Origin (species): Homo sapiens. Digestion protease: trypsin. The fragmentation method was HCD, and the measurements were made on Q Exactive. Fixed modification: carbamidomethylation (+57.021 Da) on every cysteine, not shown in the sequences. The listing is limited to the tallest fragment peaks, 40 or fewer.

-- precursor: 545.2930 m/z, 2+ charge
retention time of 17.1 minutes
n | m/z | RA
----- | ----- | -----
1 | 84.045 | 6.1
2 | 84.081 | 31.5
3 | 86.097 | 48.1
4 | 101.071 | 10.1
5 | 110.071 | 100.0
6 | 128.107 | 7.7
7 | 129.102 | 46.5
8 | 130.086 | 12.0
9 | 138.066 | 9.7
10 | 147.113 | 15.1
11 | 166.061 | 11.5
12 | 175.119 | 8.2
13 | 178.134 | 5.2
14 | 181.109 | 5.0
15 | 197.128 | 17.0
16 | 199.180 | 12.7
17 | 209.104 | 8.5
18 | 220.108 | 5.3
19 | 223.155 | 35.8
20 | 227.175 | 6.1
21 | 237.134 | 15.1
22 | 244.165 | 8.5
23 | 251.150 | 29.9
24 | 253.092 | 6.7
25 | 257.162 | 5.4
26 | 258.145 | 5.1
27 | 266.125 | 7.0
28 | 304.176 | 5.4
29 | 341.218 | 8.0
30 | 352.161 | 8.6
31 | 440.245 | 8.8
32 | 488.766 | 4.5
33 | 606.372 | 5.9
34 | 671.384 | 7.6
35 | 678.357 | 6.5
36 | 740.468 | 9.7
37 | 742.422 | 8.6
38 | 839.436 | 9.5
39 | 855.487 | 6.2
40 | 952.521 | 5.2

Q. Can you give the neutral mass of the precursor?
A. 1088.571 Da, found by subtracting 1.00728 from the m/z and multiplying the difference by 2.

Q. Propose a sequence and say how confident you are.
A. HLAELNHQK - 99%

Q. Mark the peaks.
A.
| m/z | ion |
|---|---|
| 84.045 | Imm-E-H2O |
| 84.081 | Imm-K-NH3 |
| 86.097 | Imm-L/I |
| 101.071 | Imm-Q |
| 110.071 | Imm-H |
| 129.102 | y1-H2O |
| 130.086 | y1-NH3 |
| 147.113 | y1 |
| 223.155 | a2 |
| 251.150 | b2 |
| 257.162 | y2-H2O |
| 258.145 | y2-NH3 |
| 266.125 | internal-HQ |
| 304.176 | b3-H2O |
| 678.357 | b6 |
| 839.436 | y7 |
| 952.521 | y8 |

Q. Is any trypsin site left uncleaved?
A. Zero.

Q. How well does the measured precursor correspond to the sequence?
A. Theory gives m/z 545.2936; the error is then -1.1 ppm.

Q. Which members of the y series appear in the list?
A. y1, y7 and y8.

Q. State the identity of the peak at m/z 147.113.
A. The ion at m/z 147.113 is y1, corresponding to the last residue (K), charge 1+.